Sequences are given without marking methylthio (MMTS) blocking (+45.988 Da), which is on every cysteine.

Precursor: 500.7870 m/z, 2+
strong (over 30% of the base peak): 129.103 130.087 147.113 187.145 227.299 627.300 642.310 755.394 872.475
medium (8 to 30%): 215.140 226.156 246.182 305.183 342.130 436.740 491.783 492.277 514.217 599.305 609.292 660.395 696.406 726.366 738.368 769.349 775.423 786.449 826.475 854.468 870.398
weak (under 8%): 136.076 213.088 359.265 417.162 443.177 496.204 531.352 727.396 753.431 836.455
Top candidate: KPDETALVK
How sure: almost certain, 99%
Modifications: none
Error: -0.6 ppm
Observed mass: 999.559 Da
Order not shown by the fragments: T5-A6
Interpreted peaks: y8 = 872.475; y1-H2O = 129.103; y1 = 147.113; b7 = 755.394; y1-NH3 = 130.087; internal PDETAL = 627.300; b6 = 642.310; b8 = 854.468; y8++ = 436.740; y7 = 775.423; y2 = 246.182; y6 = 660.395; p-NH3++ = 492.277; internal PDETA = 514.217; p-H2O++ = 491.783; b7-NH3 = 738.368; internal PDE = 342.130; b2 = 226.156; a8 = 826.475; y5 = 531.352; a7 = 727.396; internal PDET = 443.177; y3 = 359.265; internal DETA = 417.162; b8-H2O = 836.455; internal PD = 213.088

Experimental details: The sample under study is from Arabidopsis thaliana. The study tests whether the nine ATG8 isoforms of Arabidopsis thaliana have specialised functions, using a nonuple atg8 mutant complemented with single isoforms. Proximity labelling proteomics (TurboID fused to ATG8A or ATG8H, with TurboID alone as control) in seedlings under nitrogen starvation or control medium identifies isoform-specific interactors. Conditions of this sample: strain: Col-0; material: seedlings, 7-day-old; extract: streptavidin pull-down of biotinylated proteins, on-bead trypsin digest. The peptides result from digestion with trypsin. The instrument in this experiment was Orbitrap Exploris 480; ions were fragmented by HCD.